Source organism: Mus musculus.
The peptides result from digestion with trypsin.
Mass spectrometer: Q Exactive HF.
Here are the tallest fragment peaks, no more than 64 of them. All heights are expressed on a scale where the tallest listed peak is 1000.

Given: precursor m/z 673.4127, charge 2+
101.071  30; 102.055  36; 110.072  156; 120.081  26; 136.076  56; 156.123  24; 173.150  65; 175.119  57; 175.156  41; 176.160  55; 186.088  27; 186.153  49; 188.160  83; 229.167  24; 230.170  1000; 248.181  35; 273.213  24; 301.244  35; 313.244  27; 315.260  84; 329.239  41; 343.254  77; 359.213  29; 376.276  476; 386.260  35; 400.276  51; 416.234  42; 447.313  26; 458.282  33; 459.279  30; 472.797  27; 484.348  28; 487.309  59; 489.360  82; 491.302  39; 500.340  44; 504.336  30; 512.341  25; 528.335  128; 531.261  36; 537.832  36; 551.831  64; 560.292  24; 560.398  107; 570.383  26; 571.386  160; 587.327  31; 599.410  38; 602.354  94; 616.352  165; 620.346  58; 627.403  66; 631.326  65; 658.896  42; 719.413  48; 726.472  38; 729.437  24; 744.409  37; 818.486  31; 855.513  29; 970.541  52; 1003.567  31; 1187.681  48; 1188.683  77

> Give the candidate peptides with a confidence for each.
(+229.16)-LGQVVEDK(+229.16)
Confidence: 0.99

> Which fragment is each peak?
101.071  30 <imm(Q)>; 102.055  36 <imm(E)>; 110.072  156 <?>; 120.081  26 <?>; 136.076  56 <?>; 156.123  24 <?>; 173.150  65 <?>; 175.119  57 <?>; 175.156  41 <?>; 176.160  55 <?>; 186.088  27 <?>; 186.153  49 <?>; 188.160  83 <?>; 229.167  24 <?>; 230.170  1000 <intact tag>; 248.181  35 <?>; 273.213  24 <?>; 301.244  35 <?>; 313.244  27 <?>; 315.260  84 <a_1>; 329.239  41 <?>; 343.254  77 <b_1>; 359.213  29 <?>; 376.276  476 <y_1>; 386.260  35 <?>; 400.276  51 <b_2>; 416.234  42 <?>; 447.313  26 <?>; 458.282  33 <?>; 459.279  30 <?>; 472.797  27 <?>; 484.348  28 <?>; 487.309  59 <?>; 489.360  82 <?>; 491.302  39 <y_2>; 500.340  44 <a_3>; 504.336  30 <?>; 512.341  25 <?>; 528.335  128 <b_3>; 531.261  36 <?>; 537.832  36 <?>; 551.831  64 <?>; 560.292  24 <?>; 560.398  107 <?>; 570.383  26 <?>; 571.386  160 <?>; 587.327  31 <?>; 599.410  38 <a_4>; 602.354  94 <?>; 616.352  165 <?>; 620.346  58 <y_3>; 627.403  66 <b_4>; 631.326  65 <?>; 658.896  42 <?>; 719.413  48 <y_4>; 726.472  38 <b_5>; 729.437  24 <?>; 744.409  37 <?>; 818.486  31 <y_5>; 855.513  29 <b_6>; 970.541  52 <b_7>; 1003.567  31 <y_7>; 1187.681  48 <?>; 1188.683  77 <?>

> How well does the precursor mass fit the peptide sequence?
Taking 673.4082 as the calculated m/z, the error equals +6.7 ppm.

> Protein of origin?
cGMP-dependent 3',5'-cyclic phosphodiesterase (Pde2a, Q922S4), residues 291 to 298; number of other genes with the same peptide: 1.

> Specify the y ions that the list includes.
y1, y2, y3, y4, y5 and y7.

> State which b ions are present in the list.
b1, b2, b3, b4, b5, b6 and b7.